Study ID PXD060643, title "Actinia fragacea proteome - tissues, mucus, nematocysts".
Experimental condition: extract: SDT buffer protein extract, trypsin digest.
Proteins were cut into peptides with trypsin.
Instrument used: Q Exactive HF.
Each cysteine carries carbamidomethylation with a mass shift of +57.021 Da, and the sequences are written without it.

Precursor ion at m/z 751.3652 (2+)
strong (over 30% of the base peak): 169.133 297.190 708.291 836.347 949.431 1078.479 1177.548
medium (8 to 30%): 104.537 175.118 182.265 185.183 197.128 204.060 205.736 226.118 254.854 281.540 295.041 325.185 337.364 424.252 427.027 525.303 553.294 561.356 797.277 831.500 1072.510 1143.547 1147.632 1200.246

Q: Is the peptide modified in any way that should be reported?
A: Modifications to report: none.

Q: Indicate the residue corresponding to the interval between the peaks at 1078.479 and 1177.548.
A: It works out to 99.069, which fits valine (V) (residue mass 99.068).

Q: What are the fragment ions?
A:
1078.479,y9
1177.548,y10
949.431,y8
836.347,y7
708.291,y6
297.190,a4
169.133,internal PV-CO
325.185,b4
226.118,b3
197.128,internal PV
175.118,y1
424.252,b5
553.294,b6
525.303,a6

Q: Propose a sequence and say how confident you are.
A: AGPVVEIQGDEMTR (confidence 90%)

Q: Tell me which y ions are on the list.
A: y1, y6, y7, y8, y9 and y10.

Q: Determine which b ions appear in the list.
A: b3, b4, b5 and b6.

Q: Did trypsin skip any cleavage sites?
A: No missed cleavages.